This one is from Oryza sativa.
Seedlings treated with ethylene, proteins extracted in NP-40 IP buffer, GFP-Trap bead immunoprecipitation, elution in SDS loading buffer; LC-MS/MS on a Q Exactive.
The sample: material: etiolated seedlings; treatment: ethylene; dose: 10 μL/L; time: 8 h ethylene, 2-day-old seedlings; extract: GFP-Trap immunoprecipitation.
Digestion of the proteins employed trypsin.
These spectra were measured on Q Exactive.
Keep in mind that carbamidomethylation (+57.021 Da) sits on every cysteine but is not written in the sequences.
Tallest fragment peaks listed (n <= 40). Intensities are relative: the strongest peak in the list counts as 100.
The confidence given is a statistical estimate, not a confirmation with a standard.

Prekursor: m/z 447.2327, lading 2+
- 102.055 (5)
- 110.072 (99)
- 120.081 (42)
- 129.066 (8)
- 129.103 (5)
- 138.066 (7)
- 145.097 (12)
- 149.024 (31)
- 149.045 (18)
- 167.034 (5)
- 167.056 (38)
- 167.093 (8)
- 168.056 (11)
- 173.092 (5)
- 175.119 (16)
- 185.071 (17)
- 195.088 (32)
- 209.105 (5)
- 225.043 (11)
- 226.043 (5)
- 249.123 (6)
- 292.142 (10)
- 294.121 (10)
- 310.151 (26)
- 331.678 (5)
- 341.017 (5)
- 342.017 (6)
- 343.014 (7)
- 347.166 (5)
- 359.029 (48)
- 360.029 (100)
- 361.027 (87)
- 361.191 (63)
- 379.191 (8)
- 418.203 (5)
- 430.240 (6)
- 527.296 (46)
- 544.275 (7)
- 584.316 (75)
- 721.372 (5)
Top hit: TAHGPPTGR
Estimated confidence: 99%
Modified residues: none
Calculated mass: 892.4515 Da
Precursor mass error: -0.7 ppm
Intensity explained: 40%
Bond coverage: 5 of 8
Species: Oryza sativa
Observed mass: 892.451 Da
Order not fixed by the main ion series: T1-A2, P6-G8
Peaks accounted for: 175.119 [y1 +R], 430.240 [y4 +PTG], 527.296 [y5 +P], 584.316 [y6 +G], 721.372 [y7 +H], 361.191 [y7²⁺], 173.092 [b2 +TA], 310.151 [b3 +H], 292.142 [b3-H2O], 145.097 [a2], 110.072 [Imm-H]